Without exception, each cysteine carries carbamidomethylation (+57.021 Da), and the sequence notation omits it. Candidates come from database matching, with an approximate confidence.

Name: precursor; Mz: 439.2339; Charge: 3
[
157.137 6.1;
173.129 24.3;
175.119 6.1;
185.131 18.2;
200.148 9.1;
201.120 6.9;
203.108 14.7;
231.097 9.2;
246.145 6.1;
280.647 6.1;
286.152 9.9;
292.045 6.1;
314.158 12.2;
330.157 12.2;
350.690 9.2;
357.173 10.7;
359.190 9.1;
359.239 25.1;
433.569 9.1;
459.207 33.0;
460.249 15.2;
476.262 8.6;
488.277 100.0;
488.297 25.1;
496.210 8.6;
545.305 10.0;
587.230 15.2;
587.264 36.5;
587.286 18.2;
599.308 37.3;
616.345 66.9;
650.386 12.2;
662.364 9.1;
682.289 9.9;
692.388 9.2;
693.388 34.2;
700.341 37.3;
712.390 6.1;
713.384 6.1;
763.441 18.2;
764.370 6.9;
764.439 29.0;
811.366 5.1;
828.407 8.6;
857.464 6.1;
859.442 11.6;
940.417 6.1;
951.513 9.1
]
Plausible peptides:
1) TEVEQLQEALR | 99%
Mass error: +1.5 ppm
Matched intensity: 47%
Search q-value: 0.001
Measured neutral mass: 1314.680 Da
Residues the ladder does not order: T1-E2, V3-E4, A9-L10
Peaks accounted for: 175.119 [y1], 231.097 [b2], 357.173 [internal VEQ], 359.239 [y3], 459.207 [b4], 488.277 [y4], 587.264 [b5], 599.308 [y5-NH3], 616.345 [y5], 700.341 [b6], 712.390 [y6-NH3], 828.407 [b7], 940.417 [b8-NH3]

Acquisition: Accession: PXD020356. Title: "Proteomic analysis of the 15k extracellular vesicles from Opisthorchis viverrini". In terms of species, the sample is from Opisthorchis viverrini. The sample: material: extracellular vesicles pelleting at 15,000 g (microvesicles); extract: EV cargo (luminal) proteins. Proteins were proteolysed with trypsin. The instrument used was TripleTOF 6600.